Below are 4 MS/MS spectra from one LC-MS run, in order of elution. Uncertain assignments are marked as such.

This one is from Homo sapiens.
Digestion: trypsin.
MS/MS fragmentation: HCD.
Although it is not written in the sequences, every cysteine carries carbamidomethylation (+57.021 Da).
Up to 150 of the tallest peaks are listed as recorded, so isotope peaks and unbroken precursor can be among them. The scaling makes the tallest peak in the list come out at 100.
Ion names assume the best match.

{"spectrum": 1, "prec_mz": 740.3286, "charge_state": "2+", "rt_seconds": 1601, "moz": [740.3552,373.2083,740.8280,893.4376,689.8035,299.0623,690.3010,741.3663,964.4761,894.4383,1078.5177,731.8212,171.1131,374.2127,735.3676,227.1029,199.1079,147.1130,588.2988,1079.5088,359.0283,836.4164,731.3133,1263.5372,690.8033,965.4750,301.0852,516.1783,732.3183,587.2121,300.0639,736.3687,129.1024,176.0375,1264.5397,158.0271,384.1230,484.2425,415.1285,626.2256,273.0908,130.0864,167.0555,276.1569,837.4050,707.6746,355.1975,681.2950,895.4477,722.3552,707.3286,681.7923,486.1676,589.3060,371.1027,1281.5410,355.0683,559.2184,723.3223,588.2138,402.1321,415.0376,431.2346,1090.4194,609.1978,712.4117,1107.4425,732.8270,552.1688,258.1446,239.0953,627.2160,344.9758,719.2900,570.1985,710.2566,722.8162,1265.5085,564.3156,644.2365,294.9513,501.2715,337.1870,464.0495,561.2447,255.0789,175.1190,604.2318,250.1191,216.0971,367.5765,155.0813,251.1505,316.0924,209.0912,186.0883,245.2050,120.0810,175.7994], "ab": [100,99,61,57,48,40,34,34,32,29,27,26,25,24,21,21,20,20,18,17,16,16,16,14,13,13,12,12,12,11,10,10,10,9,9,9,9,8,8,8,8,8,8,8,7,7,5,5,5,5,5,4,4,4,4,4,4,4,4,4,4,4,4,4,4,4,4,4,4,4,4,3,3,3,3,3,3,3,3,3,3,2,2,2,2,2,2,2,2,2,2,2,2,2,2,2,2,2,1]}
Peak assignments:
373.2083: y3
893.4376: y8
964.4761: y9
894.4383: y8 iso1
1078.5177: y10
731.8212: precursor-NH3²⁺
374.2127: y3 iso1
735.3676: y6
227.1029: int PE
199.1079: int PE-CO
147.1130: y1
588.2988: y5
836.4164: y7
965.4750: y9 iso1
732.3183: precursor-NH3²⁺ iso1
736.3687: y6 iso1
129.1024: y1-H2O
484.2425: y4-NH3
130.0864: y1-NH3
276.1569: y2
355.1975: y3-H2O
895.4477: y8 iso2
589.3060: y5 iso1
1090.4194: b10-NH3
258.1446: y2-H2O
627.2160: b6-NH3
570.1985: b5-NH3
501.2715: y4
216.0971: int SQ
209.0912: int PE-H2O
186.0883: int NA
120.0810: immonium F
Candidate: [Carbamyl]-TPCNAGTFSQPEK
Probability correct: 0.99
Calculated monoisotopic mass: 1478.6460 Da

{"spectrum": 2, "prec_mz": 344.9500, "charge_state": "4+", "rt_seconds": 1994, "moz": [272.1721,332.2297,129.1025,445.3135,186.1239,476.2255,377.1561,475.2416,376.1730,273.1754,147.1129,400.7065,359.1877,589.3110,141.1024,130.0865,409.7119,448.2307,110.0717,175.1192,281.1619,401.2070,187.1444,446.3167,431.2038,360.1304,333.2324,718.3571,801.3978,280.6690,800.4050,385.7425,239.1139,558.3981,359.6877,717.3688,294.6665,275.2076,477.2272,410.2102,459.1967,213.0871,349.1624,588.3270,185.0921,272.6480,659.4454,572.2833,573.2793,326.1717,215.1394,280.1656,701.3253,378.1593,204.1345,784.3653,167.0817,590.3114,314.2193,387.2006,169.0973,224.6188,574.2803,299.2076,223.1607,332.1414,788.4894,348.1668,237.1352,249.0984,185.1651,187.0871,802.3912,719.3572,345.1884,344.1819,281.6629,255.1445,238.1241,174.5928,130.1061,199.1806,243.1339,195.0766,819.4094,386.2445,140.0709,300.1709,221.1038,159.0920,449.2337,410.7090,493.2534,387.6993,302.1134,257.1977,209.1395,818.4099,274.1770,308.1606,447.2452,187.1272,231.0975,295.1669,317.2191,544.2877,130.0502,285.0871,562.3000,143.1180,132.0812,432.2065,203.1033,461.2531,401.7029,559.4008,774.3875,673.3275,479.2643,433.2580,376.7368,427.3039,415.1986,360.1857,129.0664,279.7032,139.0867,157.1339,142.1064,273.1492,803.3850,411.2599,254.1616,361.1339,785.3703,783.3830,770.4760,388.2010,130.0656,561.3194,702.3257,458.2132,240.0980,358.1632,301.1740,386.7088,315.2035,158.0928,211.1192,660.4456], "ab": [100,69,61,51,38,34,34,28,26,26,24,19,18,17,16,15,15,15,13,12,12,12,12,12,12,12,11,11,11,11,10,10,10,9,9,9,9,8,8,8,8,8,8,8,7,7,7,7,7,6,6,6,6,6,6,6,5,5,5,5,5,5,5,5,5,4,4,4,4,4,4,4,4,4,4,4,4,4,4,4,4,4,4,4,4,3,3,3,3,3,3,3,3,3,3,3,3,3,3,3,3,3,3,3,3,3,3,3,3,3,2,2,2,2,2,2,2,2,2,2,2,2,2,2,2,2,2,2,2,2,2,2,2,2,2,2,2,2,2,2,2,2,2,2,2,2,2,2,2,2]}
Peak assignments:
332.2297: y3
129.1025: y1-H2O
445.3135: y4
476.2255: b4
377.1561: b3
147.1129: y1
589.3110: b5
130.0865: y1-NH3
448.2307: a4
110.0717: immonium H
446.3167: y4 iso1
360.1304: b3-NH3
333.2324: y3 iso1
718.3571: b6
801.3978: b7-H2O
385.7425: y7-H2O²⁺
558.3981: y5
275.2076: y2
477.2272: b4 iso1
459.1967: b4-NH3
349.1624: a3
659.4454: y6
572.2833: b5-NH3
326.1717: int IET-H2O
701.3253: b6-NH3
378.1593: b3 iso1
590.3114: b5 iso1
314.2193: y3-H2O
299.2076: int IGK
223.1607: y4²⁺
788.4894: y7
719.3572: b6 iso1
344.1819: int IET
386.2445: y7-H2O²⁺ iso1
449.2337: a4 iso1
257.1977: y2-H2O
559.4008: y5 iso1
479.2643: int HVIE
427.3039: y4-H2O
279.7032: y5²⁺
361.1339: b3-NH3 iso1
770.4760: y7-H2O
561.3194: a5
702.3257: b6-NH3 iso1
458.2132: b4-H2O
240.0980: b2
315.2035: y3-NH3
660.4456: y6 iso1
Candidate: [Gln->pyro-Glu]-QQHVIETLIGKK
Probability correct: 0.90
Calculated monoisotopic mass: 1375.7823 Da

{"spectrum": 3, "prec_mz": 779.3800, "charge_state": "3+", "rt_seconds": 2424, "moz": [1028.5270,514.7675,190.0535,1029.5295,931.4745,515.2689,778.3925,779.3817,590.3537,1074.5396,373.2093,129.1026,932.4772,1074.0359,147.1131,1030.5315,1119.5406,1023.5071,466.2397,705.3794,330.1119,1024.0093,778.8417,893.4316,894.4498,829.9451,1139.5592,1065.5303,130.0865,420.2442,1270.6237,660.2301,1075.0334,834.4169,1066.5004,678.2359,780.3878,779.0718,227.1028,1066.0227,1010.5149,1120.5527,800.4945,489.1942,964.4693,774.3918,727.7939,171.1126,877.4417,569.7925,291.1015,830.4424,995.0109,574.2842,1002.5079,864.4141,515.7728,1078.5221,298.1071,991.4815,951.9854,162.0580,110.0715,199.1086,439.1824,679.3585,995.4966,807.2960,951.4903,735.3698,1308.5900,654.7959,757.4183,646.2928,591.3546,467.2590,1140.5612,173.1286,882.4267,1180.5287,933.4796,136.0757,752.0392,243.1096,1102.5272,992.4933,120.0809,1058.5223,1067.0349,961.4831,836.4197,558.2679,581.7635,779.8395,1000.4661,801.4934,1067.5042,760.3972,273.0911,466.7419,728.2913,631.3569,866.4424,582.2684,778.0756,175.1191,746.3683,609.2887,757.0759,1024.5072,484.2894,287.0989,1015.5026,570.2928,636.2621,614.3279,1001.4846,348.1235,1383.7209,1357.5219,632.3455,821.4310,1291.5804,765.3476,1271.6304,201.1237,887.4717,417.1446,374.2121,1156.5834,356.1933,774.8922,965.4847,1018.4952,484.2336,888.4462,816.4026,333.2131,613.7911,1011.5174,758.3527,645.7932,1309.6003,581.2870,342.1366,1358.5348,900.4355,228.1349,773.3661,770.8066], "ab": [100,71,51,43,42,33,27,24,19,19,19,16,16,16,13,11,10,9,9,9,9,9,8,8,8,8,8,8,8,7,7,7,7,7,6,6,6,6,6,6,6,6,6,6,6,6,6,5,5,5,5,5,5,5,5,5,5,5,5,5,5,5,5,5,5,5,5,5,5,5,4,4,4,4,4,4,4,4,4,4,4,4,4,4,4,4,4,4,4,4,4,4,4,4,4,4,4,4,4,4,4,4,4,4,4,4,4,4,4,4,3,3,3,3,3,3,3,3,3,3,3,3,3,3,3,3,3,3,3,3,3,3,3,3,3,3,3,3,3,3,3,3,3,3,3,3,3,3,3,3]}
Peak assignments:
1028.5270: y10
514.7675: y10²⁺
190.0535: b1
1029.5295: y10 iso1
931.4745: y9
515.2689: y10²⁺ iso1
590.3537: y6
1074.5396: y20²⁺ iso1
129.1026: y1-H2O
932.4772: y9 iso1
1074.0359: y20²⁺
147.1131: y1
1030.5315: y10 iso2
1023.5071: y19²⁺
466.2397: y9²⁺
705.3794: y7
330.1119: b3-H2O
1024.0093: y19²⁺ iso1
894.4498: y16²⁺
829.9451: y15²⁺
1139.5592: y11-NH3
1065.5303: y20-NH3²⁺
130.0865: y1-NH3
420.2442: y4
1270.6237: y12
660.2301: b6-H2O
1075.0334: y20²⁺ iso2
834.4169: y8
1066.5004: b9
678.2359: b6
227.1028: b2-CH4SO
1066.0227: y20-NH3²⁺ iso1
1010.5149: y10-H2O
171.1126: int GI
569.7925: y11-H2O²⁺
291.1015: b2
830.4424: y15²⁺ iso1
995.0109: y18²⁺
515.7728: y10²⁺ iso2
951.9854: y17²⁺ iso1
162.0580: a1
439.1824: int PPED
807.2960: b7-H2O
951.4903: y17²⁺
1308.5900: b11
654.7959: b11²⁺
646.2928: b11-NH3²⁺
591.3546: y6 iso1
1140.5612: y11-NH3 iso1
173.1286: int IS-CO
1180.5287: b10
933.4796: y9 iso2
243.1096: int NQ
120.0809: immonium F
581.7635: b10-H2O²⁺
1067.5042: b9 iso1
273.0911: b2-H2O
466.7419: y9²⁺ iso1
582.2684: b10-H2O²⁺ iso1
609.2887: int PPEDGI
1024.5072: y19²⁺ iso2
484.2894: int KLNQ
570.2928: y11-H2O²⁺ iso1
348.1235: b3
1383.7209: y13
821.4310: y15-NH3²⁺
1291.5804: b11-NH3
1271.6304: y12 iso1
201.1237: int IS
417.1446: b4-H2O
1156.5834: y11
356.1933: int LNQ
816.4026: y8-H2O
333.2131: y3
1011.5174: y10-H2O iso1
645.7932: b11-H2O²⁺
1309.6003: b11 iso1
228.1349: int LN
773.3661: precursor-H2O³⁺
Candidate: [Acetyl]-M[Oxidation]TGSNEFKLNQPPEDGISSVK
Probability correct: 0.90
Calculated monoisotopic mass: 2335.1002 Da

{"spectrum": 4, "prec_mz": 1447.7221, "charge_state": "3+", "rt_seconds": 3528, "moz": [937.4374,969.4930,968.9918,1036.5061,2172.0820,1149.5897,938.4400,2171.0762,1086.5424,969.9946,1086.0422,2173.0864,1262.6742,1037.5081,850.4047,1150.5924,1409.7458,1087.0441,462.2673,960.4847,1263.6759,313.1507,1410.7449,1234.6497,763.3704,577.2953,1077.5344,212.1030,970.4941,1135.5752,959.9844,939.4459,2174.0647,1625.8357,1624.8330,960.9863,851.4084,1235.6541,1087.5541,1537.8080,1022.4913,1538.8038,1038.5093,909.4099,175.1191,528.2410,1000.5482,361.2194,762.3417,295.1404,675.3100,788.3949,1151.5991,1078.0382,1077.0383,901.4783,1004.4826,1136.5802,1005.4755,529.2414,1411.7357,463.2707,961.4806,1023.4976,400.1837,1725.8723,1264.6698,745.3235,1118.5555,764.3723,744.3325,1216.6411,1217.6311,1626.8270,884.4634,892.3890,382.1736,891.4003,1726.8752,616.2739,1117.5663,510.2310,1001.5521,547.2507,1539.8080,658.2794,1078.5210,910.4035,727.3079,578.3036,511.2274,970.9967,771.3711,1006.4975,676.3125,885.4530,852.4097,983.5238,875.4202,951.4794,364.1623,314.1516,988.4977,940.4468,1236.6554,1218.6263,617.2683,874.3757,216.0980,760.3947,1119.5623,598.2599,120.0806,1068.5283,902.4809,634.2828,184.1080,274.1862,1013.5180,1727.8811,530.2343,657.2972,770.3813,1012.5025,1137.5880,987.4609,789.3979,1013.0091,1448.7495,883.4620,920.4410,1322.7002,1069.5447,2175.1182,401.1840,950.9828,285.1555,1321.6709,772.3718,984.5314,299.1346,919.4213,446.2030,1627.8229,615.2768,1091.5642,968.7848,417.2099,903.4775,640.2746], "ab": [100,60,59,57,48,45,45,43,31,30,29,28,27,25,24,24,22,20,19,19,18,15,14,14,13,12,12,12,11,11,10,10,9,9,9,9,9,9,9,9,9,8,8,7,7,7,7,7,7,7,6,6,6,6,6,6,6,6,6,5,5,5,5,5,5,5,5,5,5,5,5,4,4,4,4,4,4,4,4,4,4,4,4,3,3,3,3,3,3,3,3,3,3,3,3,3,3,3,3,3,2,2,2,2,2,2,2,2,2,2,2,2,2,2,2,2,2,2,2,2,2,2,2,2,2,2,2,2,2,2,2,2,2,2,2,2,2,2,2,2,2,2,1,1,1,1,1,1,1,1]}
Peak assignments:
937.4374: y8
969.4930: y17²⁺ iso1
968.9918: y17²⁺
1036.5061: y9
2172.0820: b20 iso1
1149.5897: y10
938.4400: y8 iso1
2171.0762: b20
1086.5424: b20²⁺ iso1
969.9946: y17²⁺ iso2
1086.0422: b20²⁺
2173.0864: b20 iso2
1262.6742: y11
1037.5081: y9 iso1
850.4047: y7
1150.5924: y10 iso1
1409.7458: y12
1087.0441: b20²⁺ iso2
462.2673: y4
960.4847: y17-NH3²⁺
1263.6759: y11 iso1
313.1507: int PNT
1410.7449: y12 iso1
763.3704: y6
577.2953: y5
1077.5344: b20-H2O²⁺ iso1
212.1030: int PN
970.4941: y17²⁺ iso3
959.9844: y17-H2O²⁺
939.4459: y8 iso2
1625.8357: y14 iso1
1624.8330: y14
960.9863: y17-NH3²⁺ iso1
851.4084: y7 iso1
1087.5541: b20²⁺ iso3
1537.8080: y13
1538.8038: y13 iso1
1038.5093: y9 iso2
175.1191: y1
528.2410: int PNTSQ
361.2194: y3
295.1404: int PNT-H2O
675.3100: int PNTSQF
1151.5991: y10 iso2
1078.0382: b20-H2O²⁺ iso2
1077.0383: b20-H2O²⁺
463.2707: y4 iso1
961.4806: y17-NH3²⁺ iso2
400.1837: int SPNT
1725.8723: y15
1264.6698: y11 iso2
764.3723: y6 iso1
1626.8270: y14 iso2
1726.8752: y15 iso1
1539.8080: y13 iso2
578.3036: y5 iso1
676.3125: int PNTSQF iso1
852.4097: y7 iso2
314.1516: int PNT iso1
940.4468: y8 iso3
216.0980: int NT
760.3947: y13-H2O²⁺
120.0806: immonium F
184.1080: int PN-CO
274.1862: y2
1013.5180: y18²⁺ iso2
1727.8811: y15 iso2
1012.5025: y18²⁺
1013.0091: y18²⁺ iso1
401.1840: int SPNT iso1
299.1346: int SPN
919.4213: y8-H2O
446.2030: int FSPN
1627.8229: y14 iso3
Candidate: TGSNEFK[Acetyl]LNQPPEDGISSVKFSPNTSQFLLVSSWDTSVR
Probability correct: 0.40
Also possible: TGSNEFKLNQPPEDGISSVK[Acetyl]FSPNTSQFLLVSSWDTSVR - 0.25; [Acetyl]-TGSNEFKLNQPPEDGISSVKFSPNTSQFLLVSSWDTSVR - 0.20
The fragments leave the site open.